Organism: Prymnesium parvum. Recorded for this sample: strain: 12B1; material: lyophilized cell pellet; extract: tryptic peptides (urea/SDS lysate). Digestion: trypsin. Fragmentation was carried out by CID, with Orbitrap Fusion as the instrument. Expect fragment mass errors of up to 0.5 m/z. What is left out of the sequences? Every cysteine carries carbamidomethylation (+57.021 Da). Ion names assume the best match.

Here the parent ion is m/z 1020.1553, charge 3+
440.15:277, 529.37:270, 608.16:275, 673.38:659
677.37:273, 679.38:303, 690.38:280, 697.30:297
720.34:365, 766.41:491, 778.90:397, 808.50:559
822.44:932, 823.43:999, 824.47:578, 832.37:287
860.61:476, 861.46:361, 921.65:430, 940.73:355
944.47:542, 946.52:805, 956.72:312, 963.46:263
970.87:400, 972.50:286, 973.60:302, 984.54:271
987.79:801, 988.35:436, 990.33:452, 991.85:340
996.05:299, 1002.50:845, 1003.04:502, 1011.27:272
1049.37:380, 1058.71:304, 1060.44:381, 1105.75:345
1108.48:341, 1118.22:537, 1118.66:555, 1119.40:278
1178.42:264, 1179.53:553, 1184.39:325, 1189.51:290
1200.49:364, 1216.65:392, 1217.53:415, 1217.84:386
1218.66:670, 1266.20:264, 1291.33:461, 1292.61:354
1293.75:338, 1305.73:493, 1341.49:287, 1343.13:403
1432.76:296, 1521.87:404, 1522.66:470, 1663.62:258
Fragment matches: 673.38 is y6 | 944.47 is y9 | 1118.66 is y11 | 1189.51 is y12 | 1217.53 is y24²⁺ | 529.37 is b6 | 697.30 is b8 | 690.38 is b15²⁺ | 970.87 is b20²⁺ | 1343.13 is b28²⁺ | 440.15 is b5-H2O | 608.16 is b7-H2O
Best candidate: AEISGAPAPVGKDEGM[Oxidation]EVDASSATVGQLAER (confidence 90%)
PTMs: oxidation on M16; Theoretical neutral mass: 3057.4561 Da; Backbone bonds with an ion: 9 of 30; Source protein: 26S proteasome regulatory subunit RPN2 C-terminal domain-containing protein (AB1Y20_019480, A0AB34JV60); Taxon: Prymnesium parvum; Precursor neutral mass: 3057.444 Da; Order taken from the database: A1-A6, P9-G15, M16-D19, A23-V25, G26-L28, A29-R31